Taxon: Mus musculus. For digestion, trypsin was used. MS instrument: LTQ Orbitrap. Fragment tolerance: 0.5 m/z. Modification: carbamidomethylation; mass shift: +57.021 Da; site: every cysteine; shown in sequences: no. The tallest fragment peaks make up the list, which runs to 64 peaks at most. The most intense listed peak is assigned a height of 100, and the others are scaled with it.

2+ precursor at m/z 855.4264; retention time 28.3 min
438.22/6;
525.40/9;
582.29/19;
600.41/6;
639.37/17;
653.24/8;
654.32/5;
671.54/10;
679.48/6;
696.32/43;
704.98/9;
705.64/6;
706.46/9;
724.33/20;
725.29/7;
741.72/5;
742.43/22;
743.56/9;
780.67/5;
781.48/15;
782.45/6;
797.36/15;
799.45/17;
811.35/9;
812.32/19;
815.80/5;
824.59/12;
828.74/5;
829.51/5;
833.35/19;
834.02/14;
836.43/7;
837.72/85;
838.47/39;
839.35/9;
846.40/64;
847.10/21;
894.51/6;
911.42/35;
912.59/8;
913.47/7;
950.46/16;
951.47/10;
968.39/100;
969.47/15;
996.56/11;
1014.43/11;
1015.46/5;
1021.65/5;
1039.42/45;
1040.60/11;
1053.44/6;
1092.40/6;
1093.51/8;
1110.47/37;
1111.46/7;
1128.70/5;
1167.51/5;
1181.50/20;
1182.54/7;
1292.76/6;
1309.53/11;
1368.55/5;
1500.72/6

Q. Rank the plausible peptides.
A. TSIVQAAAGGGTGGGSNNGK[+6.0201], probability 99%

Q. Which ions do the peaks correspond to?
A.
- 438.22: y4
- 525.40: y5
- 582.29: y6 or b6-H2O
- 600.41: b6
- 639.37: y7
- 653.24: b7-H2O
- 671.54: b7
- 696.32: y8
- 704.98: y17 2+
- 724.33: b8-H2O
- 742.43: b8
- 743.56: b8 M+1
- 781.48: b9-H2O
- 797.36: y9
- 799.45: b9
- 836.43: y10-H2O
- 838.47: b10-H2O
- 839.35: b10-H2O M+1
- 846.40: precursor-H2O 2+
- 894.51: y11-NH3
- 911.42: y11
- 912.59: y11 M+1
- 913.47: b11
- 950.46: y12-H2O
- 951.47: y12-H2O M+1
- 968.39: y12
- 969.47: y12 M+1
- 996.56: b12-H2O
- 1014.43: b12
- 1015.46: b12 M+1
- 1039.42: y13
- 1040.60: y13 M+1
- 1053.44: b13-H2O
- 1092.40: y14-H2O
- 1093.51: y14-NH3
- 1110.47: y14
- 1128.70: b14
- 1167.51: b15-H2O
- 1181.50: y15
- 1182.54: y15 M+1
- 1309.53: y16
- 1368.55: b17-H2O
- 1500.72: b18

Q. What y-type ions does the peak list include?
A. y4, y5, y7, y8, y9, y11, y12, y13, y14, y15, y16 and y17.